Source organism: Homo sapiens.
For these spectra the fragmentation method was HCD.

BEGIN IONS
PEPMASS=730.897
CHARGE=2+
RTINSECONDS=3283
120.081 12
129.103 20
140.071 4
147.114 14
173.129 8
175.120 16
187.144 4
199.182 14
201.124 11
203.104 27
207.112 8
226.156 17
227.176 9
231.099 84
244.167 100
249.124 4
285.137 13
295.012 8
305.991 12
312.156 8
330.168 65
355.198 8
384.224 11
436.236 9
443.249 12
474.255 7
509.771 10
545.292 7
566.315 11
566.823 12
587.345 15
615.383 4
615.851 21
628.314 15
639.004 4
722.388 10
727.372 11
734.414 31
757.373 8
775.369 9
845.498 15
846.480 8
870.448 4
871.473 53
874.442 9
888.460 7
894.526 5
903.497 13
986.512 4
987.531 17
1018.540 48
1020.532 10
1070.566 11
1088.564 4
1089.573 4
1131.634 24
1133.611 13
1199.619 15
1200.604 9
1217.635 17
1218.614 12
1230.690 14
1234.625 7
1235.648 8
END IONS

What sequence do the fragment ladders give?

The precursor m/z of 730.897 at charge 2+ translates to a neutral mass of 1459.779 Da.

Take water plus a proton (19.018) as the start and read the y series from the C-terminus:
y1 147.114: +128.096 = K
y2 244.167: +97.053 = P
y4 474.255: +230.088 = a gap consistent with E + T
y5 587.345: +113.090 = L/I
y6 734.414: +147.069 = F
y7 871.473: +137.059 = H
y8 1018.540: +147.067 = F
y9 1131.634: +113.094 = L/I
y10 1230.690: +99.056 = V
MH+ - last y ion: 230.10 = a gap consistent with E + T, or M + V

b series | from N-terminus | start H+ (1.007):
b2 231.099: +230.092 = a gap consistent with E + T, or M + V
b3 330.168: +99.069 = V
b4 443.249: +113.081 = L/I
b6 727.372: +284.123 = a gap consistent with F + H
b7 874.442: +147.070 = F
b8 987.531: +113.089 = L/I
b9 1088.564: +101.033 = T
From the end of the b ladder to the whole peptide (MH+, less water): 354.21 = residues left unassigned

The complement of y 244.167 lies 129.06 from b 1088.564: E

Together the steps give <230.092>VLFHFLTEPK, with each open stretch written as its mass. Each L may be isoleucine.

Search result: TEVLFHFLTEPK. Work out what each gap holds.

- TE: calculated 230.090, observed 230.092
Peptide mass: 1459.771 Da (calculated).

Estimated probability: 99%
Peak annotations:
immonium F: 120.081
y1-H2O: 129.103
y1: 147.114
a2: 203.104
y2-H2O: 226.156
b2: 231.099
y2: 244.167
int. FH: 285.137
b3-H2O: 312.156
b3: 330.168
y3-H2O: 355.198
y7^2+: 436.236
b4: 443.249
y4: 474.255
y8^2+: 509.771
int. LFHF: 545.292
y9^2+: 566.315
y5: 587.345
y10^2+: 615.851
precursor-NH3^2+: 722.388
b6: 727.372
y6: 734.414
y7: 871.473
b7: 874.442
b8: 987.531
y8: 1018.540
b9-H2O: 1070.566
b9: 1088.564
b9 isotope: 1089.573
y9: 1131.634
b10-H2O: 1199.619
b10: 1217.635
y10: 1230.690